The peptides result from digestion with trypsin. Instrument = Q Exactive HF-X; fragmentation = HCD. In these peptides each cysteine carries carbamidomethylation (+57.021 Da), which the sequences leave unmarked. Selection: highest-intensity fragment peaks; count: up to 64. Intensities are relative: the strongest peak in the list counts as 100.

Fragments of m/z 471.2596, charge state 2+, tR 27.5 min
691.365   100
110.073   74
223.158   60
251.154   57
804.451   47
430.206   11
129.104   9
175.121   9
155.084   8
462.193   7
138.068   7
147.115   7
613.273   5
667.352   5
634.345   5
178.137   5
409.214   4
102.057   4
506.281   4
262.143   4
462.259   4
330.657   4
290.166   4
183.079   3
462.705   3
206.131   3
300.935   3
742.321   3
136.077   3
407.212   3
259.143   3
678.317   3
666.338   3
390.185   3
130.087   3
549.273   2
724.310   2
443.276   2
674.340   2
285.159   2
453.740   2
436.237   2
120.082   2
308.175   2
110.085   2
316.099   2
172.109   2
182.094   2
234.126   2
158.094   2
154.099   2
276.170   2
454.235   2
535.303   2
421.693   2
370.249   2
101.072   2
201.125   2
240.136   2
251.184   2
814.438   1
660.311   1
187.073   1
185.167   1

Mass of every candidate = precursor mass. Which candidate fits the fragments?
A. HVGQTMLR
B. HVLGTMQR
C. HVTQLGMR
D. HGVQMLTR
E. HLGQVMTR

HLGQVMTR, listed as E. Counting the matched b and y ions gives 2 for A, 2 for B, 3 for C, 4 for D and 11 for E.

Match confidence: 0.85
Other possibilities: HIGQVMTR, probability 0.15
Fragment ions (best match): 101.072 -> immonium Q; 110.073 -> immonium H; 158.094 -> y1-NH3; 175.121 -> y1; 223.158 -> a2; 251.154 -> b2; 259.143 -> y2-NH3; 276.170 -> y2; 285.159 -> int. GQV; 290.166 -> b3-H2O; 308.175 -> b3; 390.185 -> y3-NH3; 407.212 -> y3; 436.237 -> b4; 462.259 -> prec-H2O++; 506.281 -> y4; 535.303 -> b5; 634.345 -> y5; 674.340 -> y6-NH3; 691.365 -> y6; 804.451 -> y7